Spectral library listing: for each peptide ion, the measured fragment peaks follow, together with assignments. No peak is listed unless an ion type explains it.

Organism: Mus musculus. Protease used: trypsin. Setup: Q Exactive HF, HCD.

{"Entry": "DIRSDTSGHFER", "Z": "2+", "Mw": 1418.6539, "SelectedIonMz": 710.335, "mz_values": [110.071, 175.118, 385.223, 472.258, 485.222, 587.281, 644.310, 652.821, 701.325, 701.827, 833.395, 1035.447, 1245.564], "intensity_values": [32, 103, 30, 24, 42, 94, 84, 1000, 160, 262, 98, 40, 36], "annotation": ["immonium H", "y1", "b3", "b4", "b9^2", "b5", "y11-NH3^2", "y11^2", "prec-H2O^2", "prec-NH3^2", "y7", "y9", "b11"]}
Probability correct: 98%

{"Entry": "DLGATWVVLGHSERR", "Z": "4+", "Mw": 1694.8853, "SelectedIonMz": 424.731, "mz_values": [101.071, 110.072, 129.066, 159.092, 175.119, 201.123, 229.117, 230.114, 260.138, 288.135, 331.221, 342.681, 371.192, 419.221, 427.733, 468.758, 477.268, 526.802, 619.842, 626.300, 670.367], "intensity_values": [79, 110, 84, 245, 132, 1000, 105, 67, 87, 104, 79, 62, 261, 63, 471, 60, 829, 752, 290, 54, 145], "annotation": ["internal GA-CO", "immonium H", "internal GA", "immonium W", "y1", "a2", "b2", "internal GAT", "internal TW-CO", "internal TW", "y2", "y5^2", "y6^2", "y7-NH3^2", "y7^2", "y8-NH3^2", "y8^2", "y9^2", "y10^2", "b6-H2O", "y11^2"]}
Probability correct: 99%

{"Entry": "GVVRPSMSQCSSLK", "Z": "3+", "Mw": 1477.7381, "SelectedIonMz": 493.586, "mz_values": [101.071, 104.053, 129.102, 130.087, 147.113, 157.097, 260.197, 537.271, 596.354, 612.299, 648.301, 653.320, 661.832, 727.397, 752.364], "intensity_values": [125, 111, 1000, 272, 464, 138, 80, 183, 129, 72, 66, 96, 444, 165, 134], "annotation": ["immonium Q", "immonium M", "a2", "y1-NH3", "y1", "b2", "y2", "y5", "b6", "y11^2", "y6-NH3", "y12-NH3^2", "y12^2", "b7", "y7"]}
Probability correct: 99%